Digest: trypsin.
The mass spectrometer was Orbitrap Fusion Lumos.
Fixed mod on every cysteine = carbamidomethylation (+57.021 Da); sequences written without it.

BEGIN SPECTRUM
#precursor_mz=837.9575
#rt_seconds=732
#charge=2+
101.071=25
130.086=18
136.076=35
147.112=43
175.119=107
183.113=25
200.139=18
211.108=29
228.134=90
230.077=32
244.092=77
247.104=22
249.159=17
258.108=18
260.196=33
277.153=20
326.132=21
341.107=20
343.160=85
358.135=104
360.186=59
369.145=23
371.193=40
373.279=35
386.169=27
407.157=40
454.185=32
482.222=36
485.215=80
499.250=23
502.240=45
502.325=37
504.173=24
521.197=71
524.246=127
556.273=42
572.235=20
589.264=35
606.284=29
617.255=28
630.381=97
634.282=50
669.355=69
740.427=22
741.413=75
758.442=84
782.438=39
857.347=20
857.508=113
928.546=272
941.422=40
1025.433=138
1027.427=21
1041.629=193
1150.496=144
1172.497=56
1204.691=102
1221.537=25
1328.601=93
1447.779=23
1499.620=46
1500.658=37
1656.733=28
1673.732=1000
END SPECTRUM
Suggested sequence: INDQYIAVQGAELIK [0.99]
Modifications: none
Formula: C75H123N19O24
Precursor mass error: +1.0 ppm
Intensity explained: 42%
Bond coverage: 12 of 14
Neutral mass: 1673.900 Da
Order not fixed by the main ion series: I1-N2, G10-A11
Identified fragments: 147.112 (y1), 260.196 (y2), 373.279 (y3), 502.325 (y4), 630.381 (y6), 758.442 (y7), 857.508 (y8), 928.546 (y9), 1041.629 (y10), 1204.691 (y11), 1447.779 (y13), 228.134 (b2), 343.160 (b3), 634.282 (b5), 130.086 (y1-17), 740.427 (y7-18), 741.413 (y7-17), 211.108 (b2-17), 326.132 (b3-17), 617.255 (b5-17), 200.139 (a2), 606.284 (a5), 258.108 (internal-GAE), 358.135 (internal-NDQ), 371.193 (internal-GAEL), 386.169 (internal-QGAE), 407.157 (internal-DQY), 521.197 (internal-NDQY), 101.071 (Q immonium), 136.076 (Y immonium)